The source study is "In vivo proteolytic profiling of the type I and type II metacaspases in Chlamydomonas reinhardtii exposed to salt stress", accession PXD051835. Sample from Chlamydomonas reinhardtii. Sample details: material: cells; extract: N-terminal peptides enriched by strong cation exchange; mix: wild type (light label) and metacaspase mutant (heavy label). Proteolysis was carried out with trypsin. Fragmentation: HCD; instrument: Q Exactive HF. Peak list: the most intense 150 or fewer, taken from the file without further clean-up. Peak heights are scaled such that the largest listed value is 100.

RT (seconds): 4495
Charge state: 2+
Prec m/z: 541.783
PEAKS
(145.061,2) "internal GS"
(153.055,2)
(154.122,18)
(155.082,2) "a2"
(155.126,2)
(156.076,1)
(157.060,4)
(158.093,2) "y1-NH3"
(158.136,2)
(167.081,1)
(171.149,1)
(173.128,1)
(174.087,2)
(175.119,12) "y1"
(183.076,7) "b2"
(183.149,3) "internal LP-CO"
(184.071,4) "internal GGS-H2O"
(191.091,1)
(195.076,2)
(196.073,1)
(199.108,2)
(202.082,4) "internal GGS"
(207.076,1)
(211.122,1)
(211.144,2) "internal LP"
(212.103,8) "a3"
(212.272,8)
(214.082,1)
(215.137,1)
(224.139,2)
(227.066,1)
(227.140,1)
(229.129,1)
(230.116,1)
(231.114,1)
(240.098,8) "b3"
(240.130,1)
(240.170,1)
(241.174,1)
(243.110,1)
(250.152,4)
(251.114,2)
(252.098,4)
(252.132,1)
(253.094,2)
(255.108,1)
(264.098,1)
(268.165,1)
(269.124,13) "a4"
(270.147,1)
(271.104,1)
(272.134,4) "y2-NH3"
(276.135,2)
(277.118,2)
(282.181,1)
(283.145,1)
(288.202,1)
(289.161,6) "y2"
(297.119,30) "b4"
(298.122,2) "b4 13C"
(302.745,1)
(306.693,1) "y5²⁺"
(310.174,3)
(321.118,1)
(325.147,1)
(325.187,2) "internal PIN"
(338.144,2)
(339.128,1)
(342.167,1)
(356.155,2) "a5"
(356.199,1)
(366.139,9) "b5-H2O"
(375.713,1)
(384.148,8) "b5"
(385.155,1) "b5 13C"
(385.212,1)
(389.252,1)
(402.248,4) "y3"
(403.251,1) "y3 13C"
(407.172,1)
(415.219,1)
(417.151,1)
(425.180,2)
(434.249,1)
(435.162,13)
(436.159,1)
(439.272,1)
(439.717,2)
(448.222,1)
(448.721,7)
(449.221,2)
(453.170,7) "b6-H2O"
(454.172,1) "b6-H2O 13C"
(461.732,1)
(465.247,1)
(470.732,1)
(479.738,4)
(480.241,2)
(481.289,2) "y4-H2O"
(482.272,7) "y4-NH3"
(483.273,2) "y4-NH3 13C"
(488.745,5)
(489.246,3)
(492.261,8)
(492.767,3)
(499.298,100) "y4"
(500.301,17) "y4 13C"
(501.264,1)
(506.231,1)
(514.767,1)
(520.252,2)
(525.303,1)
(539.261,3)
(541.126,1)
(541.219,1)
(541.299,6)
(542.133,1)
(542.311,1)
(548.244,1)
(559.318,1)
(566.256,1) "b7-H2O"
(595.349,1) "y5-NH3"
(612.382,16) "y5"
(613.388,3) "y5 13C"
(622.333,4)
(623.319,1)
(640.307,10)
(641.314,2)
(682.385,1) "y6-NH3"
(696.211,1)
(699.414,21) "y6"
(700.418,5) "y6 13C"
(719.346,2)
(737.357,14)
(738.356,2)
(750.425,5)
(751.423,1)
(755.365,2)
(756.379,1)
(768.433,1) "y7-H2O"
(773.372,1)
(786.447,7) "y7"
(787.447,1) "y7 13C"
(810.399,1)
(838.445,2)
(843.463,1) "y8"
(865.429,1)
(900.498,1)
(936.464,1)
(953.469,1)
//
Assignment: [-17.0265]-QAGGSSLPINR
Certainty: very strong
Modifications: cyclisation to pyroglutamate on the N-terminus
Chemical formula: C45H75N15O16
Calculated monoisotopic mass: 1081.5516 Da
Share of listed intensity explained: 59%
Bond coverage: 9 of 10
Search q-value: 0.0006
Protein: Uncharacterized protein (CHLRE_10g464050v5, A0A2K3DC38)
Protein positions: 298-308